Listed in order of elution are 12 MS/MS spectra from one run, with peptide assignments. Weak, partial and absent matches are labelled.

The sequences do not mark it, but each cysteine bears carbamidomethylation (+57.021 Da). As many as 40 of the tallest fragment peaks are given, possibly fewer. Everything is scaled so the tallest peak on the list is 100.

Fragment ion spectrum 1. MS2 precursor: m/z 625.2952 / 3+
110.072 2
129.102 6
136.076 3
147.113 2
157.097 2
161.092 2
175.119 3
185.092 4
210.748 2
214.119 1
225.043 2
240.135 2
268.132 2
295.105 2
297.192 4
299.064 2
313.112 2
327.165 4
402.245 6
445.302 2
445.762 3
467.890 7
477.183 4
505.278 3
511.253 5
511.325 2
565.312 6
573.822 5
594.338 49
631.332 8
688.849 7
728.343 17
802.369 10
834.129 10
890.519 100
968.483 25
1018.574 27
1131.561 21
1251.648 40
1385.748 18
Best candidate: TSTTNTHYSSTGAYGAVR
Posterior probability: 90%
Other candidates: n/a
Interpreted peaks:
175.119 y1+
402.245 y4+
565.312 y5+
968.483 y10+
1131.561 y11+
161.092 a2+
110.072 imm(H)
136.076 imm(Y)

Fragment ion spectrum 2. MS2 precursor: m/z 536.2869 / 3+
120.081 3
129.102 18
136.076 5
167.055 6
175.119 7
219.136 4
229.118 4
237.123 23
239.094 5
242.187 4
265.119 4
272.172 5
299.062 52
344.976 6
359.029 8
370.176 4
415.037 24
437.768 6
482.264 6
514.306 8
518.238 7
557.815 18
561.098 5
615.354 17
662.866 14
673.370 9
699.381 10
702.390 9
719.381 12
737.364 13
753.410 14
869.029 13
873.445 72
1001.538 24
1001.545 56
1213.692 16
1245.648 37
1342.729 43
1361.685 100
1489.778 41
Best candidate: TYEVLKEETKNPR
Posterior probability: 99%
Other candidates: n/a
Interpreted peaks:
175.119 y1+
272.172 y2+
514.306 y4+
615.354 y5+
873.445 y7+
1001.538 y8+
557.815 y9++
1213.692 y10+
1342.729 y11+
753.410 y12++
265.119 b2+
662.866 y11-H2O++
237.123 a2+
136.076 imm(Y)

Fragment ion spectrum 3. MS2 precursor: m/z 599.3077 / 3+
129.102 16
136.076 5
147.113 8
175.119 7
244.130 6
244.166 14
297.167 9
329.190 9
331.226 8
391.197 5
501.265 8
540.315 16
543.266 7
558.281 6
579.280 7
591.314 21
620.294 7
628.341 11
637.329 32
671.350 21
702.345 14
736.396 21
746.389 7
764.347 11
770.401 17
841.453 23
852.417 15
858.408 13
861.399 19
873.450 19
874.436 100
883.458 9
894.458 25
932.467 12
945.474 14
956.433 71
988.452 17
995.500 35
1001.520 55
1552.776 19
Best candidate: DKTNDKVTEEAAYAIK
Posterior probability: 90%
Other candidates: n/a
Interpreted peaks:
147.113 y1+
894.458 y8+
995.500 y9+
1552.776 y14+
244.130 b2+
702.345 b6+
129.102 y1-H2O+
136.076 imm(Y)

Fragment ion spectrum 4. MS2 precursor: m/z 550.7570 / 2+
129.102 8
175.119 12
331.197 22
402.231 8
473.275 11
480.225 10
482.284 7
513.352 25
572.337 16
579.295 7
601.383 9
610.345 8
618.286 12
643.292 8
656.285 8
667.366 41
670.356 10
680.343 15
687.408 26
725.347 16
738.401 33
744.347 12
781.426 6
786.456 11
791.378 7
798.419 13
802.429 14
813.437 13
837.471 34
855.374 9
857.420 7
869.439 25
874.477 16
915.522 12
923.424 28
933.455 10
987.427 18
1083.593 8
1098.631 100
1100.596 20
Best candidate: IDQTYM[+15.9949]WK
Posterior probability: 90%
Other candidates: n/a
Interpreted peaks:
480.225 y3+
643.292 y4+
744.347 y5+
987.427 y7+
129.102 y1-H2O+
579.295 y4-CH4SO+
680.343 y5-CH4SO+
855.374 y6-NH3+
923.424 y7-CH4SO+

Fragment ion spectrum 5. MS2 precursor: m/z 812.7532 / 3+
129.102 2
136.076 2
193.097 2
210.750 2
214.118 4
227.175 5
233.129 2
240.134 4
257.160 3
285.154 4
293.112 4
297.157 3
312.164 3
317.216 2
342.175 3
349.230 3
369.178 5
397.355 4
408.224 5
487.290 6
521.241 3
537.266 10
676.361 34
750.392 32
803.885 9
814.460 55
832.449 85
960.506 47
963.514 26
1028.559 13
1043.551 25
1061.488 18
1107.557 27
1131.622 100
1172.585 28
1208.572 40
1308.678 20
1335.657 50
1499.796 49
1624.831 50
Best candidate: AAAAAGVEGAPAPAAEPAPDHSLLGPK
Posterior probability: 60%
Other candidates: n/a
Interpreted peaks:
963.514 y9+
1131.622 y11+
1499.796 y15+
750.392 y15++
214.118 b3+
285.154 b4+
129.102 y1-H2O+
257.160 a4+
240.134 int. APA
297.157 int. GAPA
369.178 int. PAAE
408.224 int. PAPAA
537.266 int. PAPAAE

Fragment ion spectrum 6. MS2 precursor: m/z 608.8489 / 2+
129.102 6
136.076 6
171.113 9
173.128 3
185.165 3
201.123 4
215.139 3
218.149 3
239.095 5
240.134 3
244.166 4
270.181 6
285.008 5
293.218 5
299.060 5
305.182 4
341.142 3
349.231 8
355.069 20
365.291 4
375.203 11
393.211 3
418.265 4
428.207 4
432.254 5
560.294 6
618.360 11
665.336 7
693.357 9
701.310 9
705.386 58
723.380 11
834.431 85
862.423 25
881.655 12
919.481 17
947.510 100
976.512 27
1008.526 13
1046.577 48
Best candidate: VAVLESSVSGLR
Posterior probability: 99%
Other candidates: n/a
Interpreted peaks:
432.254 y4+
618.360 y6+
705.386 y7+
834.431 y8+
947.510 y9+
1046.577 y10+
171.113 b2+
270.181 b3+

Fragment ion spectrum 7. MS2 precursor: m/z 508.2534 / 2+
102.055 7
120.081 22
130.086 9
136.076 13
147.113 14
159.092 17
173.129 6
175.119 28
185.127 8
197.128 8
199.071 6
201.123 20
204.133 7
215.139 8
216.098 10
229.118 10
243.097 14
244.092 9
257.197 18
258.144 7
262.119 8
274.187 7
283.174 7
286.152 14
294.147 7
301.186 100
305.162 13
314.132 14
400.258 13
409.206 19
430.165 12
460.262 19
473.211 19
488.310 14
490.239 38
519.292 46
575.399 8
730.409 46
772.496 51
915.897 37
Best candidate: NEWWVPGK
Posterior probability: 99%
Other candidates: n/a
Interpreted peaks:
147.113 y1+
204.133 y2+
301.186 y3+
400.258 y4+
244.092 b2+
430.165 b3+
130.086 y1-NH3+
283.174 y3-H2O+
216.098 a2+
102.055 imm(E)
159.092 imm(W)

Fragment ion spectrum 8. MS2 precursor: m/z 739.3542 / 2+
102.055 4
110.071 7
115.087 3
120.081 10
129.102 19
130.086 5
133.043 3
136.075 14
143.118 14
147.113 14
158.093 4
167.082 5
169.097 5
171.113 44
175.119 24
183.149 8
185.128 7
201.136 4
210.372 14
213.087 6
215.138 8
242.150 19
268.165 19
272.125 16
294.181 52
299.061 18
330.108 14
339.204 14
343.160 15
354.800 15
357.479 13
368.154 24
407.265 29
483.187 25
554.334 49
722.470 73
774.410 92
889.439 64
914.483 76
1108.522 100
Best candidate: VAAEAM[+15.9949]DGYFIFK
Posterior probability: 99%
Other candidates: n/a
Interpreted peaks:
147.113 y1+
294.181 y2+
407.265 y3+
554.334 y4+
774.410 y6+
889.439 y7+
171.113 b2+
242.150 b3+
129.102 y1-H2O+
130.086 y1-NH3+
143.118 a2+
272.125 int. AAE
343.160 int. AAEA
483.187 int. DGYF
102.055 imm(E)
120.081 imm(F)
136.075 imm(Y)

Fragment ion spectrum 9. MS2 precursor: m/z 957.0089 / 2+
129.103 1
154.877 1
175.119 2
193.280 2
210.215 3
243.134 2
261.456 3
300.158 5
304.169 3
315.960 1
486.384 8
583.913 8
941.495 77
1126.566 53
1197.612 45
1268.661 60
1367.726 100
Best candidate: LEGFVVAAGQPLGEQELR
Posterior probability: 90%
Other candidates: n/a
Interpreted peaks:
175.119 y1+
941.495 y8+
1126.566 y10+
1197.612 y11+
1268.661 y12+
1367.726 y13+
243.134 b2+
300.158 b3+

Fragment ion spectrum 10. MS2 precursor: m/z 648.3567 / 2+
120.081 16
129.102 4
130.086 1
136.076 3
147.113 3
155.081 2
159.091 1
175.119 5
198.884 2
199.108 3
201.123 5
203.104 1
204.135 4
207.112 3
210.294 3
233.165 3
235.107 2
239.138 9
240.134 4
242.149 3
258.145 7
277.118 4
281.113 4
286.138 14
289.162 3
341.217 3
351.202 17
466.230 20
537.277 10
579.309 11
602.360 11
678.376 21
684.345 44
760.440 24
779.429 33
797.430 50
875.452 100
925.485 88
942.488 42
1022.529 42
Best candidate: LGSIQIFQFSR
Posterior probability: 98%
Other candidates: n/a
Interpreted peaks:
175.119 y1+
537.277 y4+
684.345 y5+
797.430 y6+
925.485 y7+
258.145 b3+
240.134 b3-H2O+
201.123 int. SI
207.112 int. FS-CO
235.107 int. FS
242.149 int. IQ
120.081 imm(F)

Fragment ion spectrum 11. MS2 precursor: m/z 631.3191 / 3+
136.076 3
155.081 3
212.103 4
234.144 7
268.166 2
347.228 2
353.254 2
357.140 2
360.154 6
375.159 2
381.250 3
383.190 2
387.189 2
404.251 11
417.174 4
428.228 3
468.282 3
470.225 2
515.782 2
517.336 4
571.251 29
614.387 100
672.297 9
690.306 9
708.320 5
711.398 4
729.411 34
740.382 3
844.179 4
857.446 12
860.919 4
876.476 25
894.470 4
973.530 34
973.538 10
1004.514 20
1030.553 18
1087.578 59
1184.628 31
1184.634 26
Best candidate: GTSELGYPGGPFDPLGLSK
Posterior probability: 99%
Other candidates: n/a
Interpreted peaks:
234.144 y2+
347.228 y3+
404.251 y4+
517.336 y5+
614.387 y6+
729.411 y7+
876.476 y8+
973.538 y9+
1030.553 y10+
515.782 y10++
1087.578 y11+
1184.628 y12+
708.320 b7+
711.398 y7-H2O+
357.140 b4-H2O+
470.225 b5-H2O+
690.306 b7-H2O+
155.081 int. PG
212.103 int. PGG
268.166 int. PLG
360.154 int. PFD
381.250 int. PLGL
383.190 int. DPLG
387.189 int. SELG
417.174 int. GPFD
468.282 int. PLGLS
571.251 int. PGGPFD
136.076 imm(Y)

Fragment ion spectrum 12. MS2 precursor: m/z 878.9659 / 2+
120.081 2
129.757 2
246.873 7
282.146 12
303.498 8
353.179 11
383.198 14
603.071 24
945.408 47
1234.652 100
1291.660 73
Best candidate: [-17.0265]-QVAALGPNSSAVYELVR
Posterior probability: 90%
Other candidates: n/a
Interpreted peaks:
1234.652 y11+
1291.660 y12+
282.146 b3+
353.179 b4+

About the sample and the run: Sample from Chlamydomonas reinhardtii. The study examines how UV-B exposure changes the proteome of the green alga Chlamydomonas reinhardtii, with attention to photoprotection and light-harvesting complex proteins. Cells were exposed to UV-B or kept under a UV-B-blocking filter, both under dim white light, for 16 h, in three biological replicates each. Sample conditions: material: cells, membrane-enriched pellet; treatment: control (UV-B blocked); time: 16 h; medium: High Salt Medium. Digest: trypsin. The spectra were recorded on Q Exactive HF.